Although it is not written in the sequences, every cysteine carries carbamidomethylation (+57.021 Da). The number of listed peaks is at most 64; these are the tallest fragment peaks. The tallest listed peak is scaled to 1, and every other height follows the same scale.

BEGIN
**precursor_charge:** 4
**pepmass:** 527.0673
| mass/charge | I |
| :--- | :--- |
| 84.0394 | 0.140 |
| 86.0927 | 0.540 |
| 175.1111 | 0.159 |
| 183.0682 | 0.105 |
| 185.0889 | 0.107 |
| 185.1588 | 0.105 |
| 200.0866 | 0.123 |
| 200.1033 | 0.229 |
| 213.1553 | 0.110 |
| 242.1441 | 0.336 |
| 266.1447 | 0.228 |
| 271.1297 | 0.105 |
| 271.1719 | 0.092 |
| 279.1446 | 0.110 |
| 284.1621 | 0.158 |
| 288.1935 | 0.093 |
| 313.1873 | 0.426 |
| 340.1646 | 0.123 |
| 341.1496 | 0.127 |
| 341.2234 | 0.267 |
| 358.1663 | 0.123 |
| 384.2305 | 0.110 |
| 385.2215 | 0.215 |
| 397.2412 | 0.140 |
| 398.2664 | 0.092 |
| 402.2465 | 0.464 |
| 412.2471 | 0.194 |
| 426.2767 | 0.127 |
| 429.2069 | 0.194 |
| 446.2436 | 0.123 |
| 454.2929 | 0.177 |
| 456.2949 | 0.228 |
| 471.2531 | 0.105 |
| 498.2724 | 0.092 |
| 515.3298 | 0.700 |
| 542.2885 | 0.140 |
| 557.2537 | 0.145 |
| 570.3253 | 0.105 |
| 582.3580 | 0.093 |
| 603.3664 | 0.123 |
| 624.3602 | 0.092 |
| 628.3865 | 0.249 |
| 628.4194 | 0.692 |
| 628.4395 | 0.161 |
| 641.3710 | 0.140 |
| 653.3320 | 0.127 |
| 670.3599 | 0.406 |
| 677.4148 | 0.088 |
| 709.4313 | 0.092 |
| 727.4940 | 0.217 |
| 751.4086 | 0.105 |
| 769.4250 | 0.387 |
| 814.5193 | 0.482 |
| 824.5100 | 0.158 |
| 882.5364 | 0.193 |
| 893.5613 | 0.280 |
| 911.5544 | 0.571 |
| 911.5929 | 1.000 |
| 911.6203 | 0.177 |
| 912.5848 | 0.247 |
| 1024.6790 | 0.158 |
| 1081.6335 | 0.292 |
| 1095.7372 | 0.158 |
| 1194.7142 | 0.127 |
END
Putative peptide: AQASAQLVIQALPSVLINIR
Chance of being right: 0.99
Next best: none found
Formula: C94H165N27O27
Theoretical neutral mass: 2104.2368 Da
Precursor mass error: +1.6 ppm
Share of listed intensity explained: 46%
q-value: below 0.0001
Protein's organism: Homo sapiens
Residues whose order the peaks leave open: A1-Q2, A3-S4, Q6-L7, I9-L12, N18-R20
Matched peaks: 515.3298 y4, 628.4194 y5, 911.5544 y8, 814.5193 y7, 402.2465 y3, 313.1873 internal AQL, 670.3599 b7, 769.4250 b8, 893.5613 y8-H2O, 200.1033 b2, 456.2949 y8²⁺, 727.4940 y6, 385.2215 y3-NH3, 429.2069 b5, 284.1621 internal PSV, 341.1496 b4-NH3, 653.3320 b7-NH3, 340.1646 b4-H2O, 358.1663 b4, 603.3664 y11-H2O²⁺, 751.4086 b8-H2O, 271.1719 y2-NH3

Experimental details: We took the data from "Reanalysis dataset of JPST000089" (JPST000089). The sample derives from Homo sapiens. The proteins had been digested by trypsin. Instrument | TripleTOF 5600.